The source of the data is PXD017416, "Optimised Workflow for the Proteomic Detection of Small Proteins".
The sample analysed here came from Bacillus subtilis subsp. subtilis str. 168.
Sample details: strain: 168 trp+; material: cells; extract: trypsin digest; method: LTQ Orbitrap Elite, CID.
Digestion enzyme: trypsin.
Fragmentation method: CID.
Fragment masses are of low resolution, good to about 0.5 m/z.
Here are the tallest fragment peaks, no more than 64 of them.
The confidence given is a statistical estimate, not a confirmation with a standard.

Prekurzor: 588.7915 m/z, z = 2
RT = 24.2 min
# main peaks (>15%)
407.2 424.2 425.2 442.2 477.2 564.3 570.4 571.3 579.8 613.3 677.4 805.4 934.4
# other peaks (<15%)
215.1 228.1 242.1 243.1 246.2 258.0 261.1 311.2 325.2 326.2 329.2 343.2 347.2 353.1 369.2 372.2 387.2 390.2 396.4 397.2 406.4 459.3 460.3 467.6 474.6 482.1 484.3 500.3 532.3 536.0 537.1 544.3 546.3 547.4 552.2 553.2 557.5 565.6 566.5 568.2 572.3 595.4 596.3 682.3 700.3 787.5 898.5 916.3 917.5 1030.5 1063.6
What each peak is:
261.1 y2 +NK
390.2 y3 +E
477.2 y4 +S
564.3 y5 +S
677.4 y6 +I
805.4 y7 +Q
934.4 y8 +E
1063.6 y9 +E
532.3 y9(2+)
243.1 b2 +LE
500.3 b4 +EQ
613.3 b5 +I
700.3 b6 +S
916.3 b8 +SE
1030.5 b9 +N
460.3 y4-17
546.3 y5-18
482.1 b4-18
595.4 b5-18
596.3 b5-17
682.3 b6-18
898.5 b8-18
215.1 a2
579.8 parent-18(2+)
917.5 b8+i
Assignment: LEEQISSENK
Confidence: near certain
Chemical formula: C48H81N13O21
Precursor mass error: +1.2 ppm
Intensity explained: 45%
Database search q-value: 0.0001
Protein's organism: Bacillus subtilis
Precursor neutral mass: 1175.568 Da